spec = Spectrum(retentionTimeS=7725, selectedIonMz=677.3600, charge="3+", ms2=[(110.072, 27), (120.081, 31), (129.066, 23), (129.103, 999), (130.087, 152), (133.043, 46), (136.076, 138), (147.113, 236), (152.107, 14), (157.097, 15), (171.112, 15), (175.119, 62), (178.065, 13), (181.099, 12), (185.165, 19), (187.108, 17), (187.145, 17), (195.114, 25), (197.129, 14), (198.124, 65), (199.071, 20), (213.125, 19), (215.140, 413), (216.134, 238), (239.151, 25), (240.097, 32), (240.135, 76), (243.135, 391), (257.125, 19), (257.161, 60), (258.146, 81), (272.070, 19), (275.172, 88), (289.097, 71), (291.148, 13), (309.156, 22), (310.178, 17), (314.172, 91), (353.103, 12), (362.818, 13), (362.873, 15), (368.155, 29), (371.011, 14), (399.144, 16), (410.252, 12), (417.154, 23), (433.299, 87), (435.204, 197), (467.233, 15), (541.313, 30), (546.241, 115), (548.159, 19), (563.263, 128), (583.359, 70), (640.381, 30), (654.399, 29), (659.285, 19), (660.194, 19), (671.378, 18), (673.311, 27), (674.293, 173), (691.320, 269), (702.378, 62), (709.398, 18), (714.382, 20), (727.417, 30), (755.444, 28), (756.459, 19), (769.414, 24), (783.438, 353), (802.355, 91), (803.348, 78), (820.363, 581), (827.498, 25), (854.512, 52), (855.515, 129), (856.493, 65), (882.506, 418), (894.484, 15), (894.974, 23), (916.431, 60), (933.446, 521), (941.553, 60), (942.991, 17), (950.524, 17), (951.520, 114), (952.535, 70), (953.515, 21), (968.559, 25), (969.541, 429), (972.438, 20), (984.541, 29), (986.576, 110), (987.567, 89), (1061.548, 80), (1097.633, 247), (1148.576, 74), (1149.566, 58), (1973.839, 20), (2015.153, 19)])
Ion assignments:
147.11: y1 +K
275.17: y2 +Q
435.20: y3 +C[Carbamidomethyl]
563.26: y4 +Q
691.32: y5 +Q
820.36: y6 +E
933.45: y7 +L
467.23: y7++
1061.55: y8 +K
1148.58: y9 +S
894.48: y15++
243.14: b2 +LE
314.17: b3 +A
583.36: b5 +LR
654.40: b6 +A
783.44: b7 +E
882.51: b8 +V
969.54: b9 +S
1097.63: b10 +K
129.10: y1-H2O
130.09: y1-NH3
257.16: y2-H2O
258.15: y2-NH3
546.24: y4-NH3
674.29: y5-NH3
802.36: y6-H2O
951.52: b9-H2O
215.14: a2
755.44: a7
854.51: a8
187.11: int. VS
198.12: int. SK-H2O
216.13: int. SK
257.13: int. QQ
289.10: int. QC[Carbamidomethyl]
417.15: int. QQC[Carbamidomethyl]
133.04: imm C(cam)
Assignment: LEALRAEVSKLEQQC[Carbamidomethyl]QK (prob. 99%)
PTMs: carbamidomethylation on C15
Formula: C85H148N26O29S
Monoisotopic mass: 2029.0626 Da
Backbone bonds with an ion: 14 of 16
Source protein: Nuclear mitotic apparatus protein 1 (NUMA1, Q14980)
Location: 1122-1138
Protein's organism: Homo sapiens
Observed mass: 2029.058 Da

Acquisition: Taxonomy: Homo sapiens. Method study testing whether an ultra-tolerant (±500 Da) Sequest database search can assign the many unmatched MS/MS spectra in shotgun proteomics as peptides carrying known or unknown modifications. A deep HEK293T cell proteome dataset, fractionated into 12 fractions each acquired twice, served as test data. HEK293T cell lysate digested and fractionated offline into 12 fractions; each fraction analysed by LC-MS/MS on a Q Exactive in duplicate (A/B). Sample conditions: strain: HEK293T; material: cells; method: Q Exactive, data-dependent MS/MS. Enzyme used for proteolysis: trypsin. Fragmentation method: HCD.